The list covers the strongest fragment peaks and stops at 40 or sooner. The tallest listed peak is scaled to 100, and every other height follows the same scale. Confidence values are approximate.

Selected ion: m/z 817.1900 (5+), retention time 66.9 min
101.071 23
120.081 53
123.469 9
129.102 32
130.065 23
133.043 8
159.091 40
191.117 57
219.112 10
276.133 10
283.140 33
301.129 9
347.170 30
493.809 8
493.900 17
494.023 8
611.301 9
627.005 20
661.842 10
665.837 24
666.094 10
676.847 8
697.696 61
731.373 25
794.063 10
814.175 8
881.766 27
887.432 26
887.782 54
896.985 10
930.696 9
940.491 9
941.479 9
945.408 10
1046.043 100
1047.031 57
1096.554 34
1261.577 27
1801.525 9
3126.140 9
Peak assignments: 676.847 -> y12 2+; 627.005 -> y17 3+; 1046.043 -> y19 2+; 697.696 -> y19 3+; 1096.554 -> y20 2+; 731.373 -> y20 3+; 887.432 -> y24 3+; 219.112 -> b2; 347.170 -> b3; 1261.577 -> b11; 945.408 -> b16 2+; 129.102 -> y1-H2O; 191.117 -> a2; 276.133 -> internal FQ; 283.140 -> internal PAN; 301.129 -> internal NW; 611.301 -> internal PDSPTI; 101.071 -> Imm-Q; 120.081 -> Imm-F; 133.043 -> Imm-C(cam); 159.091 -> Imm-W
Peptide call: AFQYVETHGEVC(+57.02)PANWTPDSPTIKPSPAASKEYFQK isolated at M+1
Chance of being right: 0.35
Other candidates: AFQYVETHGEVC(+57.02)PAN(+0.98)WTPDSPTIKPSPAASKEYFQK, probability 0.25
Precursor neutral mass: 4080.914 Da (M+1 peak)

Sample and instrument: The specimen is from Homo sapiens. Recorded for this sample: clinical group: acute myeloid leukemia; method: Q Exactive LC-MS/MS. Proteins were digested with trypsin. Fragmentation was carried out by HCD.